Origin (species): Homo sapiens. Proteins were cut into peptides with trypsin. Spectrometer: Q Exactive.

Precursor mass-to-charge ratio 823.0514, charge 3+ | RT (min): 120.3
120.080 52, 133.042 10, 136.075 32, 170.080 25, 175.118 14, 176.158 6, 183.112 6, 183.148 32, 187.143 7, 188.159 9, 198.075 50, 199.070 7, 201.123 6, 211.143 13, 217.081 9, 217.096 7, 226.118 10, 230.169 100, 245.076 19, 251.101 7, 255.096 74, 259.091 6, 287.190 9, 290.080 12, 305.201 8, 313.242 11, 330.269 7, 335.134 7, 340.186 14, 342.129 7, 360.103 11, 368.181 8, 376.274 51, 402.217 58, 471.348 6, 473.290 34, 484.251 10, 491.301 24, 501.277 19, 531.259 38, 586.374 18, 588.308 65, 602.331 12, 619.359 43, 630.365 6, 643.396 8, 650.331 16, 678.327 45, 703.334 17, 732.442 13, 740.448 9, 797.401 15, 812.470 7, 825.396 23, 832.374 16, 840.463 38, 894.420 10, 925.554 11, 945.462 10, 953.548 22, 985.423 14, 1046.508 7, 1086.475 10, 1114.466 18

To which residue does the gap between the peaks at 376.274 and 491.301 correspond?
The interval measures 115.027 and matches aspartate (D), residue mass 115.027.

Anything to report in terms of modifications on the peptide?
Yes. Modification entry: a TMT 6/10/11-plex tag on the N-terminus, deamidation on N2, carbamidomethylation on C6 and a TMT 6/10/11-plex tag on K16.

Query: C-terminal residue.
K, that is, lysine.

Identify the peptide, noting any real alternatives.
[TMT6plex]-GN[Deamidated]EFFC[Carbamidomethyl]EVDEDYIQDK[TMT6plex] (confidence 0.99)

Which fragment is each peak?
120.080 → F immonium
133.042 → C(cam) immonium
136.075 → Y immonium
230.169 → intact tag
287.190 → b1
360.103 → internal-DED
376.274 → y1
402.217 → b2
473.290 → y2-H2O
491.301 → y2
531.259 → b3
602.331 → y3-NH3
619.359 → y3
650.331 → a4
678.327 → b4
732.442 → y4
797.401 → a5
825.396 → b5
985.423 → b6
1086.475 → a7
1114.466 → b7